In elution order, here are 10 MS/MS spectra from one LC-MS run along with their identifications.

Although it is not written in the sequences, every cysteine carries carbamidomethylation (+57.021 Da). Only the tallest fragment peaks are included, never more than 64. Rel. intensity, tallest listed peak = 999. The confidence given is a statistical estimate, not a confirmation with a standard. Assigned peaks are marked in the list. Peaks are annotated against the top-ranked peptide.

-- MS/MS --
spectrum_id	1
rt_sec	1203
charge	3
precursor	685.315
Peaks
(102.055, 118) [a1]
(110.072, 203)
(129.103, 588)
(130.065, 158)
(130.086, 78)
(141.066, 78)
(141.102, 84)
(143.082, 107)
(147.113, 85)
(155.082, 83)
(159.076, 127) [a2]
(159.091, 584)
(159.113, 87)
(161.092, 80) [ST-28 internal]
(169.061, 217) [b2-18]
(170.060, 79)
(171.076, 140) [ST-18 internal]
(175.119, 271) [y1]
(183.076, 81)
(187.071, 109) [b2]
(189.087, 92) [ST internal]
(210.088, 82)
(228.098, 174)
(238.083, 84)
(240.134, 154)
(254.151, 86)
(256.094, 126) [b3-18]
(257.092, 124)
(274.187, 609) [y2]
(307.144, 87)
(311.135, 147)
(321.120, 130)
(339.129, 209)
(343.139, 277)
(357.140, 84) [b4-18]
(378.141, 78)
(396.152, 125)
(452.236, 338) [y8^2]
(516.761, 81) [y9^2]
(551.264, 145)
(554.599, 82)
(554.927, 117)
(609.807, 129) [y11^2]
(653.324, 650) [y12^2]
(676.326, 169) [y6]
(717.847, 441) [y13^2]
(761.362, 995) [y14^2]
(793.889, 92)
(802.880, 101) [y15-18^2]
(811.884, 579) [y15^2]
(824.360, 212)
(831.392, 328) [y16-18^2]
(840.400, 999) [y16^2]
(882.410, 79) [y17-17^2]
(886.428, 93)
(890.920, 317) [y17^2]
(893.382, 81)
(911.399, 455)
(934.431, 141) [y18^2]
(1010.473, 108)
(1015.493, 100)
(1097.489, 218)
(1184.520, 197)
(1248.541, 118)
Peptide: EGSTGTSESSVEARGSEEVR (confidence 99%)
PTMs: none
Chemical formula: C79H132N26O38

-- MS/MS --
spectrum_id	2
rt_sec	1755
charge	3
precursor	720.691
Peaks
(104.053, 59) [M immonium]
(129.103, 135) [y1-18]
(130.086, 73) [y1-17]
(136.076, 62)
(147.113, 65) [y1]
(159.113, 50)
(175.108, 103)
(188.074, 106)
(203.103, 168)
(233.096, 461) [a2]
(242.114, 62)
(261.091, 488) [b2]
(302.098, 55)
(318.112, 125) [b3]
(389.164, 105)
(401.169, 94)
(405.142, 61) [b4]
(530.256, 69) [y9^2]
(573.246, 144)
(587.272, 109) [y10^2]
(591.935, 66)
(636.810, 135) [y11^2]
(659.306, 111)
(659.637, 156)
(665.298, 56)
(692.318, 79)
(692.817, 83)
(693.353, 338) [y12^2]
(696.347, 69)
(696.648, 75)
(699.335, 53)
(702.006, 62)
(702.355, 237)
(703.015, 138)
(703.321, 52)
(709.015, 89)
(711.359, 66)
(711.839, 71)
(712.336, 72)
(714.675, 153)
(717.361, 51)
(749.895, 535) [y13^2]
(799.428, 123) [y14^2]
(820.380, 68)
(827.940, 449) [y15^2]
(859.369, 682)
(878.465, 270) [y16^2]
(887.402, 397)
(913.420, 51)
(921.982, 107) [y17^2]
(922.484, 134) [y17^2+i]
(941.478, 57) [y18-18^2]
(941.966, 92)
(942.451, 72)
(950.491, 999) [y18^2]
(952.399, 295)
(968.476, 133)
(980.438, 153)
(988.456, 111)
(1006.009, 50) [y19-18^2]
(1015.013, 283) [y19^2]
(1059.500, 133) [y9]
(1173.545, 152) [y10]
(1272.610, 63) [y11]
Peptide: MEGSTGVIIVNPNCRSPSNK (confidence 99%)
PTMs: only the fixed ones
Chemical formula: C88H150N28O31S2

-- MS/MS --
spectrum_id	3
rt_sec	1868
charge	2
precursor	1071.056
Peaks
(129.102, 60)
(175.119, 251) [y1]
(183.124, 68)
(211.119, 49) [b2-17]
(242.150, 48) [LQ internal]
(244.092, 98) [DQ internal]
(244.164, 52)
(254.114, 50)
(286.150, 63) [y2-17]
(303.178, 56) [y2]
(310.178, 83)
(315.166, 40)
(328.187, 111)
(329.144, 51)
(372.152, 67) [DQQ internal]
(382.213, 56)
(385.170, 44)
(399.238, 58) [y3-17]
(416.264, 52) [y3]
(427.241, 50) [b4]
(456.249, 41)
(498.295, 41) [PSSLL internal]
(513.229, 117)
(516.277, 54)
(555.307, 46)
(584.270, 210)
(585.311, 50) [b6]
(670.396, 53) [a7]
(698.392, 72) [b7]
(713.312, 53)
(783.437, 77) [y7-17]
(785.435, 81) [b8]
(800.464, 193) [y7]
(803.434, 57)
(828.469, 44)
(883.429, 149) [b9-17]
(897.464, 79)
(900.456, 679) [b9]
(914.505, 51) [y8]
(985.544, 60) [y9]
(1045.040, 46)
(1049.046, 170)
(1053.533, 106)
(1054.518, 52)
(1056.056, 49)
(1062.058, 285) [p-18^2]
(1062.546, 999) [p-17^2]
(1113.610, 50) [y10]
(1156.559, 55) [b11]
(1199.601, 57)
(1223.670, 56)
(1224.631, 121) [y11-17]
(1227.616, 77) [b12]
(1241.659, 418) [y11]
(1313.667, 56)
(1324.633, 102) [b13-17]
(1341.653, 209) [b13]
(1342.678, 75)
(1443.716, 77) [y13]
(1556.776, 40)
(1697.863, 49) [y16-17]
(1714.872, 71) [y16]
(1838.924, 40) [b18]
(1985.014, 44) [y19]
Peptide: RAAQGTLSDQQANPSSLLQR (confidence 99%)
PTMs: none
Chemical formula: C87H149N31O32

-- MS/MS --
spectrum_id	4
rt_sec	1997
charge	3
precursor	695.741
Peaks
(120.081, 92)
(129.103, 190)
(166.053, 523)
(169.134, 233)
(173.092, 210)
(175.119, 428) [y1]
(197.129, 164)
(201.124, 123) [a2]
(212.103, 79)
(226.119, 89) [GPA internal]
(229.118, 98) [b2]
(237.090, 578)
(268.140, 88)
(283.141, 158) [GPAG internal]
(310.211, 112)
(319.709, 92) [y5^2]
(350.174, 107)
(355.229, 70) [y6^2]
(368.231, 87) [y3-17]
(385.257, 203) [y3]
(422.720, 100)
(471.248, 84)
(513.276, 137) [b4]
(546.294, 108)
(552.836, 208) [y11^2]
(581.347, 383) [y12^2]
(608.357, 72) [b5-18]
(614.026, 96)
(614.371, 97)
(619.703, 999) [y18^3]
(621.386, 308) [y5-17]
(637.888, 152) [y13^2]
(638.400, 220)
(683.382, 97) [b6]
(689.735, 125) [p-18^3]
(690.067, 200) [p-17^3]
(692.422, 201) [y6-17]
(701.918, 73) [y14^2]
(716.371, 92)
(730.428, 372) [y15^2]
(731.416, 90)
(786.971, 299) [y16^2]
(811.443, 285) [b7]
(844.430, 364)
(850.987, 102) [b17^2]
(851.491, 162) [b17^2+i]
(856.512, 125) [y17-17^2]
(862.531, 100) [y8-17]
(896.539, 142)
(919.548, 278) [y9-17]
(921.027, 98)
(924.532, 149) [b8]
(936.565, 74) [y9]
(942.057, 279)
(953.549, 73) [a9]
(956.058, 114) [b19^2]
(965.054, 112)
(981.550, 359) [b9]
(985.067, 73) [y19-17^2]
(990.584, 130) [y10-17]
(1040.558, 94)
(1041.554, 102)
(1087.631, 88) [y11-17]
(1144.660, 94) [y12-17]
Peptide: VEQRLGQLGPAGGLAPRPLR (confidence 99%)
PTMs: none
Chemical formula: C91H157N31O25

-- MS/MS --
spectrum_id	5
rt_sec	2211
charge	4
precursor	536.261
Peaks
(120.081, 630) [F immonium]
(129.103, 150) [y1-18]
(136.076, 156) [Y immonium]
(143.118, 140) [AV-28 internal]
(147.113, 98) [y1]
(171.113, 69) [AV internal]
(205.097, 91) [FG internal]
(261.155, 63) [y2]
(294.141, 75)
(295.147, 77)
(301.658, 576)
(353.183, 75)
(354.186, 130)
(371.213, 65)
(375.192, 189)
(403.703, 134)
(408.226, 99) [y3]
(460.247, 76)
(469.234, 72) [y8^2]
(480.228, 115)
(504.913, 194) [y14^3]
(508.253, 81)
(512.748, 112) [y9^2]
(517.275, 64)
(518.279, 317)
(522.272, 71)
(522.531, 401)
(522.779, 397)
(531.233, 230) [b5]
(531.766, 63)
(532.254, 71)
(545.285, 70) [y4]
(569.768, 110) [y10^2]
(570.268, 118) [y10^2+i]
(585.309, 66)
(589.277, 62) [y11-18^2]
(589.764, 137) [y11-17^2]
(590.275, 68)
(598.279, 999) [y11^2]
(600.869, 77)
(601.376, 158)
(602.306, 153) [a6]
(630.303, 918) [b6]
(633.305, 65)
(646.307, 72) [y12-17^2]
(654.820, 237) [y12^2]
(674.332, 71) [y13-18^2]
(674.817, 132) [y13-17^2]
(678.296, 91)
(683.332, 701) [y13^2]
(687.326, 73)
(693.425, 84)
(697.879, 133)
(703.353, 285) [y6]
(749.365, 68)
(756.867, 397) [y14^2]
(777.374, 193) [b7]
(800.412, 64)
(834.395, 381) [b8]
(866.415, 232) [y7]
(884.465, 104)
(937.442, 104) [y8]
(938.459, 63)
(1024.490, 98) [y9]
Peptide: GMRDAVFGLGNSAYASHFNK (confidence 99%)
PTMs: none
Chemical formula: C94H140N28O28S

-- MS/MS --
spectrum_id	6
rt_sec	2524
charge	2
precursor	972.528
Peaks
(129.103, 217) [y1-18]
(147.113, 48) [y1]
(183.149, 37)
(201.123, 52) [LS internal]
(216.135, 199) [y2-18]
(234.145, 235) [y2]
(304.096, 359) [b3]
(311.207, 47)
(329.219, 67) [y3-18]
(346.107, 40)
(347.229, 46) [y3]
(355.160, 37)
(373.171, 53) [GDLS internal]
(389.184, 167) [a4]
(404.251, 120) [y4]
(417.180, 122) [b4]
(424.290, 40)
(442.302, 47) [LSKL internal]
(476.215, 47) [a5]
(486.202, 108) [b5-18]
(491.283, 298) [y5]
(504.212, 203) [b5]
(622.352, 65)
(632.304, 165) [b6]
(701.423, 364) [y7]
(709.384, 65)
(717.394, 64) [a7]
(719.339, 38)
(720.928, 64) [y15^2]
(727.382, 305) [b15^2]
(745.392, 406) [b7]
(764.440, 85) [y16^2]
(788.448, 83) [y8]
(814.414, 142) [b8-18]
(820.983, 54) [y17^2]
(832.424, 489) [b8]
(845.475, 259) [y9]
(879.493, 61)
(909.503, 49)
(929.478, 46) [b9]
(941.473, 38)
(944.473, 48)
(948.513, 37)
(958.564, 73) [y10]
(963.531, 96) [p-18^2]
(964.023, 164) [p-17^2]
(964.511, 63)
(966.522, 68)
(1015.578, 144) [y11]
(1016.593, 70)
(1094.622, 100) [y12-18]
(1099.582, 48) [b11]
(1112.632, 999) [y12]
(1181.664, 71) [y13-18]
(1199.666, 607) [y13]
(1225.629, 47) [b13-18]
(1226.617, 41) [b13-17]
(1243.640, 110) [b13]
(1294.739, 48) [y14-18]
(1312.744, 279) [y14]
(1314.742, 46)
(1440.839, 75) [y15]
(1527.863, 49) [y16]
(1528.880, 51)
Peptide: MGDLSKLSPGLGSPISGLSK (confidence 99%)
PTMs: none
Chemical formula: C84H146N22O28S

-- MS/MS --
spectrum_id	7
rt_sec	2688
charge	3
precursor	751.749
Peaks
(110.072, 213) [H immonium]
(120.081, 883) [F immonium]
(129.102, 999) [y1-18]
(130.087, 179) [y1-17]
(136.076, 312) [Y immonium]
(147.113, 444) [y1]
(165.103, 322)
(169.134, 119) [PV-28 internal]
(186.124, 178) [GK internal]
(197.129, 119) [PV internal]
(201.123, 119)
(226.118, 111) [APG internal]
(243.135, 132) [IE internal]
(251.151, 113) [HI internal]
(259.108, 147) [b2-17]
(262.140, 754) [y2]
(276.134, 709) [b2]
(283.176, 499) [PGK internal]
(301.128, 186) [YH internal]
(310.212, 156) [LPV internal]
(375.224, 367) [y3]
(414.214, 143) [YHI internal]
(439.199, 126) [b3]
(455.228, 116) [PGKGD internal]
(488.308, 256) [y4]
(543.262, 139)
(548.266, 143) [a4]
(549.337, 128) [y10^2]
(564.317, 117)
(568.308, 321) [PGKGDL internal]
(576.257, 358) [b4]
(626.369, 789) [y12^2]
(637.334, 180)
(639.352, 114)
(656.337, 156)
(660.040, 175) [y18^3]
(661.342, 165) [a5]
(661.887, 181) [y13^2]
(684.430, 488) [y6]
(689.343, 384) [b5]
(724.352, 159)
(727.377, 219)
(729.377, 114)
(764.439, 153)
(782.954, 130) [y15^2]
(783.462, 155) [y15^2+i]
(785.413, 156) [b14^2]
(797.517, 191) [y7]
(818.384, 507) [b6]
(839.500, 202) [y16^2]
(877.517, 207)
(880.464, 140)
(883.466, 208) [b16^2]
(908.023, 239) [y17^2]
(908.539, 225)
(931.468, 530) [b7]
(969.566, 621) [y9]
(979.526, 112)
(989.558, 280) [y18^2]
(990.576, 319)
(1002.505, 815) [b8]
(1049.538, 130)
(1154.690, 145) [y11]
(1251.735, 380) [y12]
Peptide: FQYHIEIAPGKGDLPVLIDK (confidence 99%)
PTMs: none
Chemical formula: C106H165N25O29

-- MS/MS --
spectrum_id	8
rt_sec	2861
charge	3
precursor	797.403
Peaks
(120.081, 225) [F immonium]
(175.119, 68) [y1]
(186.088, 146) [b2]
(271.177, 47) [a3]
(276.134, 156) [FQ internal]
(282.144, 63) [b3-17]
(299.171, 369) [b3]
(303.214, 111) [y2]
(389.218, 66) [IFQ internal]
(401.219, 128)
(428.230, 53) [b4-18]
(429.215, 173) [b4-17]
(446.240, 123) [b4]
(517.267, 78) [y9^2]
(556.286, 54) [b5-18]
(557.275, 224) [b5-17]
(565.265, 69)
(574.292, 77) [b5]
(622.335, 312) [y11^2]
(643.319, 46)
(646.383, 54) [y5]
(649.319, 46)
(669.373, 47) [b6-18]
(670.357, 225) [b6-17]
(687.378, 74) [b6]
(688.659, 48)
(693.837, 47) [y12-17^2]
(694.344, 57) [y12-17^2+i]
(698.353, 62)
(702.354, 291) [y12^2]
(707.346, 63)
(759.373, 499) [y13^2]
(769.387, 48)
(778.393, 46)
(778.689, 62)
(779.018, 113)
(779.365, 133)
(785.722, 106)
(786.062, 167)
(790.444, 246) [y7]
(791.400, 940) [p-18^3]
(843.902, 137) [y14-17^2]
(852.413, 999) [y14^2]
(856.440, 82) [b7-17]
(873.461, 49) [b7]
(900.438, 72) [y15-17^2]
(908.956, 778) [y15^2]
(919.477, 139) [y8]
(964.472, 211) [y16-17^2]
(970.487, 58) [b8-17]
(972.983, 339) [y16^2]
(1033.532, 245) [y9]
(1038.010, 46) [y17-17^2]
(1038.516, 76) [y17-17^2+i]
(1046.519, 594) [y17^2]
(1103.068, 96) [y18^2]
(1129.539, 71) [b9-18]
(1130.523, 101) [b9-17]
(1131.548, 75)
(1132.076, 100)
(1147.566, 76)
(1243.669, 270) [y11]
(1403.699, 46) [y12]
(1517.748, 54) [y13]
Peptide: QGIFQLWNCPLNEGSTIEKR (confidence 99%)
PTMs: only the fixed ones
Chemical formula: C105H164N30O32S

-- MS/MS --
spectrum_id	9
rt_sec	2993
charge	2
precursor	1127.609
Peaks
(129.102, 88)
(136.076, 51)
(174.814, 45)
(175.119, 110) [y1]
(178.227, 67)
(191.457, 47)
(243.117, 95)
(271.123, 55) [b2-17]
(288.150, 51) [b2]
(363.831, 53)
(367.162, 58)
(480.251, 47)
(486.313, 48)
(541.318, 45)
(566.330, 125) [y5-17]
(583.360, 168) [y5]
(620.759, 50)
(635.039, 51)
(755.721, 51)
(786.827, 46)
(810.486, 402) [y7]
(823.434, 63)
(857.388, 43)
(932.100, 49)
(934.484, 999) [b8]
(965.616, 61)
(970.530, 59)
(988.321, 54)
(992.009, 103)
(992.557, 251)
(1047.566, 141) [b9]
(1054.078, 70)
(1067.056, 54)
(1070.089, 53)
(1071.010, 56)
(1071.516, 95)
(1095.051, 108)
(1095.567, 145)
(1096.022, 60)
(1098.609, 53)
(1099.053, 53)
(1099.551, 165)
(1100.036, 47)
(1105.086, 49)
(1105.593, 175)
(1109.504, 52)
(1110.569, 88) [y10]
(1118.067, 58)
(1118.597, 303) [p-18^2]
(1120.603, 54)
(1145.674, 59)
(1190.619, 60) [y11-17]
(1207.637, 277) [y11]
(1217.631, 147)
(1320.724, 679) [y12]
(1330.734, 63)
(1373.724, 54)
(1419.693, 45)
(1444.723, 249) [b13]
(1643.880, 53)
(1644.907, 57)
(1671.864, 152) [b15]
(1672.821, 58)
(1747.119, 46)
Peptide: MRVTAFLDIPGQDNLPPLTR (confidence 90%)
PTMs: none
Chemical formula: C100H164N28O29S

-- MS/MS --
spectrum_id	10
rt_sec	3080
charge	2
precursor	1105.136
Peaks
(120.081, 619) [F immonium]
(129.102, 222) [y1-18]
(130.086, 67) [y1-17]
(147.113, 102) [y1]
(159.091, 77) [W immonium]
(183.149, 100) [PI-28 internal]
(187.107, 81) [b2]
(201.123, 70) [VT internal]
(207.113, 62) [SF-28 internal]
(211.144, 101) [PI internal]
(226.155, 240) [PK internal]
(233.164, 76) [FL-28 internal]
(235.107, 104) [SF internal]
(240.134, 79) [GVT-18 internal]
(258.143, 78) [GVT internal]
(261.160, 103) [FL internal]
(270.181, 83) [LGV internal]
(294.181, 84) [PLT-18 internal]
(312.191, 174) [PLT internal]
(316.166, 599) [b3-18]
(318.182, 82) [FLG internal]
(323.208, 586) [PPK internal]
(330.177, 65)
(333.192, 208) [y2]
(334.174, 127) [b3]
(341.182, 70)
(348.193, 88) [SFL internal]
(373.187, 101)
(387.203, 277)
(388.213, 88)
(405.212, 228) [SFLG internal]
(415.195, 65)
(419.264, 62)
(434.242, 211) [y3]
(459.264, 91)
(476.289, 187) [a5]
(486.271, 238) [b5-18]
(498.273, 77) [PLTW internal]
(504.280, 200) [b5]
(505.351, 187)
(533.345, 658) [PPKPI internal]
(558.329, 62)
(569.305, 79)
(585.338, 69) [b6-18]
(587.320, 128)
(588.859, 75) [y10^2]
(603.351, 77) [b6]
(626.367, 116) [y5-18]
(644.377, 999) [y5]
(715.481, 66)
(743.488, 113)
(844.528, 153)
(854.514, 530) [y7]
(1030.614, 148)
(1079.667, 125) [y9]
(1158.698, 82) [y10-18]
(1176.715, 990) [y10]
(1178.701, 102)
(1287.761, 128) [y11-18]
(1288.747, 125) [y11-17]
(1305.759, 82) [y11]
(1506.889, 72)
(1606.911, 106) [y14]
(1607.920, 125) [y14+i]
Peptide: VSFLGVTTVEPPKPIPLTWK (confidence 99%)
PTMs: none
Chemical formula: C107H169N23O27

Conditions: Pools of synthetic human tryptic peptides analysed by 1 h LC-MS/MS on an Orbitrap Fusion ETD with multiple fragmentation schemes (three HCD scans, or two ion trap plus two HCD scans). Conditions of this sample: run type: standard. Ions fragmented via HCD. The sample consists of synthetic peptides.